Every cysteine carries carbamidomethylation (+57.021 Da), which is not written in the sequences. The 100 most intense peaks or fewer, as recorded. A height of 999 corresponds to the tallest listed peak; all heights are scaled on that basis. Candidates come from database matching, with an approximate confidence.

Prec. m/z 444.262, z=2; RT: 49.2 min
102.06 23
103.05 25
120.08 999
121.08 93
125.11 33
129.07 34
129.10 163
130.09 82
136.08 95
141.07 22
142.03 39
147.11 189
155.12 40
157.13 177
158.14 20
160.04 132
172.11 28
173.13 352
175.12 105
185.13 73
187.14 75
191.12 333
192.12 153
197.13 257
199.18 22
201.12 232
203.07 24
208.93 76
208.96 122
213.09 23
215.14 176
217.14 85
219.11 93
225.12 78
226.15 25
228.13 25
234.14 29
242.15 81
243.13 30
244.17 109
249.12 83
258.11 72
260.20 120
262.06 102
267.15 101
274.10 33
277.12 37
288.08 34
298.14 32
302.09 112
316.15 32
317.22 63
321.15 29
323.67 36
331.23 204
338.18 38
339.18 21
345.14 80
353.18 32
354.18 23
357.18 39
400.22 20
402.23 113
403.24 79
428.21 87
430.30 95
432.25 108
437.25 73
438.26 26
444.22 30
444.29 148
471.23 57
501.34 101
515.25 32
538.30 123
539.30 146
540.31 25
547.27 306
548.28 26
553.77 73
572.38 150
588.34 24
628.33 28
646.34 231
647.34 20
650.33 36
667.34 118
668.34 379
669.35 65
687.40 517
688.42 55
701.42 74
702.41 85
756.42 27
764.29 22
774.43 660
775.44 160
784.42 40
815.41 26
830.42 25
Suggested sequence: LSDAAVALK
Estimated confidence: 99%
Backbone bonds with an ion: 8 of 8 | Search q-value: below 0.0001 | Taxon: Liquorilactobacillus hordei | Neutral mass: 886.509 Da
Peak identities: y1 at 147.11, y2 at 260.20, y3 at 331.23, y4 at 430.30, y5 at 501.34, y6 at 572.38, y7 at 687.40, y8 at 774.43, b2 at 201.12, b3 at 316.15, b7 at 628.33, y1-H2O at 129.10, y1-NH3 at 130.09, y8-H2O at 756.42, b3-H2O at 298.14, a2 at 173.13, internal AAV at 242.15, internal DAA at 258.11, internal SDA at 274.10, internal SDAA at 345.14, internal DAAV at 357.18, y8 isotope at 775.44

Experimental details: Experimental condition: organism: Liquorilactobacillus hordei; strain: TMW 1.1822; material: whole culture cells; treatment: none (single culture); time: 10 hour; medium: water kefir medium. Cleaved with trypsin. Run on Q Exactive HF, fragmented with HCD.